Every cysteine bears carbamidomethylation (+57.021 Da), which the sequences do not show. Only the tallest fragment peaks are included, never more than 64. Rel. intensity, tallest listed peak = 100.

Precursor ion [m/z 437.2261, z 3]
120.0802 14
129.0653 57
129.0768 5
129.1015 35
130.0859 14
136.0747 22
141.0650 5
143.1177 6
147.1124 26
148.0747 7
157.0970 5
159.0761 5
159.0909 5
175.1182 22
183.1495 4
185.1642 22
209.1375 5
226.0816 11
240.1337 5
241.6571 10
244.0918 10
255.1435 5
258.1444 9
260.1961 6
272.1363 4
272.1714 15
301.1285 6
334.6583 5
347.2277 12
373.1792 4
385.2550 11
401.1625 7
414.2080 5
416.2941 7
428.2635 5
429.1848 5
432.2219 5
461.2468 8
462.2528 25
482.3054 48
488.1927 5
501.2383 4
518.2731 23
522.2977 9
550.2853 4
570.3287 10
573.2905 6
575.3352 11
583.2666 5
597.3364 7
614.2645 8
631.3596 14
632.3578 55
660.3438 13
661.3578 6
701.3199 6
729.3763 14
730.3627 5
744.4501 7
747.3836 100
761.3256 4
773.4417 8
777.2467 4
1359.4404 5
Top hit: YHQQGVDPLPR - confident
Elemental formula: C58H88N18O17; Explained intensity: 19%; Cleavages seen: 8 of 10; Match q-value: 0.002; Protein match: Large ribosomal subunit protein mL51 (mrpl-51, Q22438); Residues: 50-60; Taxon: Caenorhabditis elegans; Order taken from the database: Y1-H2, Q4-G5
Peak annotations: 482.3054 (y4) | 175.1182 (y1) | 136.0747 (immonium Y) | 272.1714 (y2) | 385.2550 (y3) | 241.6571 (y4(2+)) | 614.2645 (b5) | 597.3364 (y5) | 301.1285 (b2) | 255.1435 (y2-NH3) | 429.1848 (b3)

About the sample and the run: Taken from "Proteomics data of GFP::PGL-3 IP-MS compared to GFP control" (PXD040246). Derived from Caenorhabditis elegans. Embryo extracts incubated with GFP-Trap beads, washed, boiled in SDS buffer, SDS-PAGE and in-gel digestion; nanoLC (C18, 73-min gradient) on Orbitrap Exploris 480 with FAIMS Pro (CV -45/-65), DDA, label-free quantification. Sample conditions: material: embryos; treatment: heat stress (26 °C); extract: GFP-Trap immunoprecipitation. Peptides were produced with trypsin as the protease. MS/MS on Orbitrap Exploris 480, fragmentation by HCD.